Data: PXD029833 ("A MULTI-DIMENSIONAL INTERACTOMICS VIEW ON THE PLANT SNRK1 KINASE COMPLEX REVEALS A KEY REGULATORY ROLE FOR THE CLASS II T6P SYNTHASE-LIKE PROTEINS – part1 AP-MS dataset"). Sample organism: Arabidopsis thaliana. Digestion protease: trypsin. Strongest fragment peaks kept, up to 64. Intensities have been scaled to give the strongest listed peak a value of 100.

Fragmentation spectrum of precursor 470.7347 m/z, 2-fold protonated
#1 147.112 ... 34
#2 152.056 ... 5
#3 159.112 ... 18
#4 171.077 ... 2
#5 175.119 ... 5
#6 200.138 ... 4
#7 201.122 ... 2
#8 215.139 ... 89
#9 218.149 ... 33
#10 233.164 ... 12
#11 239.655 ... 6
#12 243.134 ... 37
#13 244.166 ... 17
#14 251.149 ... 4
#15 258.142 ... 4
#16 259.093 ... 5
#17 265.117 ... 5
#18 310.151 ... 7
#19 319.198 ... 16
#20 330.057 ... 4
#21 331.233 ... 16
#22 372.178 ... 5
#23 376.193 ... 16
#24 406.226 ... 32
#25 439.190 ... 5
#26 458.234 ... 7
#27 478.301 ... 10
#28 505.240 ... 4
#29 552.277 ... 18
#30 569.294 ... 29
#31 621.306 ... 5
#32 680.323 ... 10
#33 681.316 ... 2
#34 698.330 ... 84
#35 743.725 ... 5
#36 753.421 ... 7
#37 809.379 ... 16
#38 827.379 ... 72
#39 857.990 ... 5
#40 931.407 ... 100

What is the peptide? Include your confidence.
LEEYSTAK [firm, 99%]

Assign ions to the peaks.
- y1+, 147.112
- y2-H2O+, 200.138
- y2-NH3+, 201.122
- a2+, 215.139
- y2+, 218.149
- b2+, 243.134
- int EE, 259.093
- y3+, 319.198
- b3+, 372.178
- y4+, 406.226
- y5+, 569.294
- y6-H2O+, 680.323
- y6-NH3+, 681.316
- y6+, 698.330
- y7-H2O+, 809.379
- y7+, 827.379

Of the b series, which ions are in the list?
b2 and b3.

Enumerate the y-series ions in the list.
y1, y2, y3, y4, y5, y6 and y7.